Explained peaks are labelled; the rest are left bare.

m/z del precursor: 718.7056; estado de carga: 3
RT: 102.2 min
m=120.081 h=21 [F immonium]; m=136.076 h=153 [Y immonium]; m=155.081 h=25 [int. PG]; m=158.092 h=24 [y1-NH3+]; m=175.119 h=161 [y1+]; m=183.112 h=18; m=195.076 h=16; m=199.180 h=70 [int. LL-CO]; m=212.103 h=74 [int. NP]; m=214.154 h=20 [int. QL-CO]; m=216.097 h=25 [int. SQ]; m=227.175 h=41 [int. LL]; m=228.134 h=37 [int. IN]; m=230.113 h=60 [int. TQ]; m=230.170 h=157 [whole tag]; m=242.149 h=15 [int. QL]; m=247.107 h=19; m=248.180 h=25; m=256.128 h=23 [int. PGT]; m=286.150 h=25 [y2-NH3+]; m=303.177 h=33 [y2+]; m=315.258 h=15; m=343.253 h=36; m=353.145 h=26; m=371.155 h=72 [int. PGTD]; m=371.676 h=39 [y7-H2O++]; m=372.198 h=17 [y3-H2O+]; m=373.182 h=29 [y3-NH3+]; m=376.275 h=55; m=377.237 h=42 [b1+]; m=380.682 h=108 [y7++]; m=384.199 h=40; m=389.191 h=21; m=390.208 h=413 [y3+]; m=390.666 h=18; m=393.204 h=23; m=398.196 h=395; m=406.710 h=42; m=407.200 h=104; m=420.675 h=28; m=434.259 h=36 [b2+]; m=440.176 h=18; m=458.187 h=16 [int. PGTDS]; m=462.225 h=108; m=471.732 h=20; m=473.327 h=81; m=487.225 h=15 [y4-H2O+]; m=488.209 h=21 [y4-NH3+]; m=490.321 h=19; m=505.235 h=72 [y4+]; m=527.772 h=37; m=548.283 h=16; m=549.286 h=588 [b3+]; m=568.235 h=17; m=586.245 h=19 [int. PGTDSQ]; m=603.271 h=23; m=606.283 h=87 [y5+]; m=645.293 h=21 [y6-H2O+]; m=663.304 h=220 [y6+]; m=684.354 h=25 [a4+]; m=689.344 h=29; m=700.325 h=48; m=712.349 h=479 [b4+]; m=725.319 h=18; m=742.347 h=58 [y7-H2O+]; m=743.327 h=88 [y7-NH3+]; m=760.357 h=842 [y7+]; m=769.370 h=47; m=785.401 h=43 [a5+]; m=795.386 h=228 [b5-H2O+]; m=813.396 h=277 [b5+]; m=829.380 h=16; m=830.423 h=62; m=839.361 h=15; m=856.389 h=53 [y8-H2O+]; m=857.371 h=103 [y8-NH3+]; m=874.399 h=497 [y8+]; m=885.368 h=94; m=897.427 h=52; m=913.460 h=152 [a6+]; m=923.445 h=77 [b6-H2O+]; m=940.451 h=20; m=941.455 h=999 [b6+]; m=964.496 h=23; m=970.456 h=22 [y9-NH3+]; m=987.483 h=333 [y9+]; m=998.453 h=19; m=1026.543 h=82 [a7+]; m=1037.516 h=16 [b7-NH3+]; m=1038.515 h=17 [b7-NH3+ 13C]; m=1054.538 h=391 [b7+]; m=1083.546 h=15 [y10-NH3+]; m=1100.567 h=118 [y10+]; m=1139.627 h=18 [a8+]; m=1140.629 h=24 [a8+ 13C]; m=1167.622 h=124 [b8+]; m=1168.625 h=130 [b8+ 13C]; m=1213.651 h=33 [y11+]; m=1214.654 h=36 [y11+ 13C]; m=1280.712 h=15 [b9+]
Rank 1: [+229.1629]-FGDYTQLLINPGTDSQR (prob. 99%)
PTMs: a TMT 6/10/11-plex tag on the N-terminus | Monoisotopic mass: 2153.0956 Da | Bonds covered: 16 of 16 | Protein match: Division abnormally delayed protein (dally, Q24114) | Precursor neutral mass: 2153.095 Da

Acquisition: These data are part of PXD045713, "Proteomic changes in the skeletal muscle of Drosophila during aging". Organism: Drosophila melanogaster. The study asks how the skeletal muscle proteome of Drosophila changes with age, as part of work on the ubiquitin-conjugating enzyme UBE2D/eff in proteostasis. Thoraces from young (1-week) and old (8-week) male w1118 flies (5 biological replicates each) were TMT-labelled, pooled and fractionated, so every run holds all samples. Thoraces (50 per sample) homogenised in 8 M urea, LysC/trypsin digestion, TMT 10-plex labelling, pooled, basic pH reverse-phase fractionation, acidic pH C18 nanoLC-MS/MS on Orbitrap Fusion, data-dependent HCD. Experimental condition: run type: fraction series; strain: w1118; material: thorax (skeletal muscle), male; mixed conditions: age 1 week and 8 weeks; fraction: 3. The peptides result from digestion with trypsin. Instrument and fragmentation method: Orbitrap Fusion, HCD.